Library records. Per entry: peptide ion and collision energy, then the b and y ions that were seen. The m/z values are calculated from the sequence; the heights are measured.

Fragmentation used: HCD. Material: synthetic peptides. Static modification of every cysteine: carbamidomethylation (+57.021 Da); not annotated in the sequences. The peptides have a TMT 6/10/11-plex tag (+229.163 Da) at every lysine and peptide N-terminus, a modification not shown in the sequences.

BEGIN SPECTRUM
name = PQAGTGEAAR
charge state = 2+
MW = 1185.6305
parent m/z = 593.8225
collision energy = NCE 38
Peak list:
175.12:100 y1
317.19:65 y3
455.28:30 b2
503.26:14 y5
526.32:27 b3
583.34:15 b4
661.33:28 y7
684.39:15 b5
732.36:33 y8
741.41:28 b6
860.42:17 y9
870.45:73 b7
941.49:43 b8
END SPECTRUM

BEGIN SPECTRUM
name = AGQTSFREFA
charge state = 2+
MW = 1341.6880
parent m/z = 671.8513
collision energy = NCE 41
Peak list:
237.12:34 y2
301.21:87 b1
358.23:29 b2
486.29:64 b3
489.27:74 b7^2
522.27:21 y4
553.79:34 b8^2
587.34:61 b4
627.33:23 b9^2
669.34:11 y5
674.37:100 b5
756.37:18 y6
821.44:34 b6
857.42:13 y7
1042.50:45 y9
END SPECTRUM

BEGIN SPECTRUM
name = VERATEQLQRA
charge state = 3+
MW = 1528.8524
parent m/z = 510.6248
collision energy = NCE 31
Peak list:
307.69:25 b3^2
458.26:75 b6^2
522.29:100 b7^2
536.80:25 y9^2
578.83:75 b8^2
615.36:75 y5
642.86:75 b9^2
744.40:25 y6
845.45:25 y7
916.48:25 y8
END SPECTRUM

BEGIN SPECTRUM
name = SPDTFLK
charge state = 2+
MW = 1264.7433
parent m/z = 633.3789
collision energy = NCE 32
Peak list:
317.20:58 b1
376.28:22 y1
475.28:5 y6^2
489.36:15 y2
529.28:46 b3
630.33:9 b4
636.43:13 y3
737.48:60 y4
777.40:14 b5
852.50:7 y5
890.48:16 b6
949.56:100 y6
END SPECTRUM

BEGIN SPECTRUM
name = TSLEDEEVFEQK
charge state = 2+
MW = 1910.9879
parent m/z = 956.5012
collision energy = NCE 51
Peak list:
331.22:87 b1
376.28:26 y1
418.25:100 b2
504.33:15 y2
531.33:28 b3
633.38:6 y3
660.38:29 b4
775.40:96 b5
780.45:2 y4
904.45:26 b6
1033.49:12 b7
END SPECTRUM

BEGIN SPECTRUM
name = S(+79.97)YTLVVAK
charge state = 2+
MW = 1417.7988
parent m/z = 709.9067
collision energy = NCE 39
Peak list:
376.28:100 y1
397.17:28 b1
430.29:3 y6^2
447.31:89 y2
546.38:81 y3
645.45:48 y4
758.53:22 y5
859.58:19 y6
873.43:8 b5
972.50:4 b6
1022.64:13 y7
END SPECTRUM

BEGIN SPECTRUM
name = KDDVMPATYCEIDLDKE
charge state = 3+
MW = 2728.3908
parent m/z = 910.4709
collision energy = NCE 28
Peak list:
351.73:20 b2^2
409.24:69 b3^2
458.78:27 b4^2
505.32:60 y2
524.30:100 b5^2
572.83:18 b6^2
587.43:2 b1
608.34:58 b7^2
620.35:49 y3
625.81:9 y8^2
658.87:60 b8^2
702.46:4 b2
707.34:4 y9^2
733.43:42 y4
740.40:33 b9^2
817.48:13 b3
820.41:33 b10^2
841.91:36 y12^2
848.46:89 y5
884.94:73 b11^2
916.55:18 b4
941.48:36 b12^2
961.54:42 y6
998.99:38 b13^2
1047.59:49 b5
1055.53:9 b14^2
1090.58:27 y7
1113.05:16 b15^2
1215.68:9 b7
1250.61:31 y8
1316.73:4 b8
1413.68:11 y9
1479.79:2 b9
1514.72:4 y10
1682.81:7 y12
END SPECTRUM

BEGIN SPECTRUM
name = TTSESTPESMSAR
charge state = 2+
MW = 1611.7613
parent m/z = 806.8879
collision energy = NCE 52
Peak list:
175.12:100 y1
246.16:15 y2
331.22:49 b1
333.19:9 y3
432.27:26 b2
464.23:9 y4
519.30:32 b3
551.26:29 y5
648.34:51 b4
735.37:40 b5
777.36:17 y7
836.42:15 b6
965.44:5 y9
END SPECTRUM

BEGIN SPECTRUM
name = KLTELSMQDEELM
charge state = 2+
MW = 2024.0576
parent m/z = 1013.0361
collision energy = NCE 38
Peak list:
150.06:12 y1
263.14:9 y2
565.86:70 b6^2
587.43:27 b1
631.38:23 b7^2
695.41:24 b8^2
700.51:13 b2
752.93:100 b9^2
801.56:9 b3
817.45:25 b10^2
881.97:9 b11^2
930.60:31 b4
1043.69:16 b5
1130.72:19 b6
1261.76:5 b7
1504.84:3 b9
END SPECTRUM

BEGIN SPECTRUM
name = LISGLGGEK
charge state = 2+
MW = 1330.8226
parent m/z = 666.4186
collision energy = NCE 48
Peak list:
343.25:100 b1
376.28:30 y1
456.34:27 b2
505.32:5 y2
543.37:15 b3
562.34:9 y3
600.39:19 b4
619.36:17 y4
713.48:4 b5
732.45:4 y5
770.50:4 b6
789.47:6 y6
827.52:2 b7
876.50:9 y7
956.56:1 b8
989.58:3 y8
END SPECTRUM

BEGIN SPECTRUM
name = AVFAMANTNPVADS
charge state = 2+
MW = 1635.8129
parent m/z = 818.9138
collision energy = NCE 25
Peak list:
400.28:6 b2
488.24:92 y5
547.34:9 b3
602.28:7 y6
618.38:21 b4
749.42:33 b5
820.46:47 b6
934.50:23 b7
1035.55:26 b8
1149.59:100 b9
END SPECTRUM

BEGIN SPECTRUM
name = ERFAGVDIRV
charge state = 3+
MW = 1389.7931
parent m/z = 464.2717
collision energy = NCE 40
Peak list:
118.09:3 y1
258.16:21 b2^2
274.19:4 y2
331.69:2 b3^2
359.21:9 b1
367.21:1 b4^2
387.27:74 y3
395.72:15 b5^2
445.26:11 b6^2
502.30:10 y4
502.77:100 b7^2
515.31:2 b2
559.31:14 b8^2
601.37:2 y5
658.39:9 y6
729.43:4 y7
790.44:4 b5
1004.54:3 b7
END SPECTRUM